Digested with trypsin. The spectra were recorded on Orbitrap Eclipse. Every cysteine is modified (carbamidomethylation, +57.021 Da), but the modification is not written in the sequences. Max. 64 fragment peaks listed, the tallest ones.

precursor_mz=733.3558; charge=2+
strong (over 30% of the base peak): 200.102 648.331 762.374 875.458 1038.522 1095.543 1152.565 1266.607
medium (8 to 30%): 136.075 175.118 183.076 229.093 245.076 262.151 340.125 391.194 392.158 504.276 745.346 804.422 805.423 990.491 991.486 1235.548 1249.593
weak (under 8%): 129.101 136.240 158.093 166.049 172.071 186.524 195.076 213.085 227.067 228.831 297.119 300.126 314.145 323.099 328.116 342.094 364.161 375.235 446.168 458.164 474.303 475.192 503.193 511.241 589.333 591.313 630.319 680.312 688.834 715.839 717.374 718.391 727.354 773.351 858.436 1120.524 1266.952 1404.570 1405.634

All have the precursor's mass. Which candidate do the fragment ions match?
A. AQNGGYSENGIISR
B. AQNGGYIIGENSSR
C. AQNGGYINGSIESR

Option C.

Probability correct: 0.99
Fragment matches:
m/z 762.374: y(7)
m/z 875.458: y(8)
m/z 1266.607: y(12)
m/z 1152.565: y(11)
m/z 648.331: y(6)
m/z 1038.522: y(9)
m/z 200.102: b(2)
m/z 1095.543: y(10)
m/z 183.076: b(2)-NH3
m/z 262.151: y(2)
m/z 391.194: y(3)
m/z 745.346: y(7)-NH3
m/z 229.093: internal NGG
m/z 392.158: internal NGGY
m/z 136.075: immonium Y
m/z 175.118: y(1)
m/z 504.276: y(4)
m/z 858.436: y(8)-NH3
m/z 297.119: b(3)-NH3
m/z 591.313: y(5)
m/z 172.071: internal NG
m/z 314.145: b(3)
m/z 688.834: y(13)-H2O^2+
m/z 630.319: y(6)-H2O
m/z 158.093: y(1)-NH3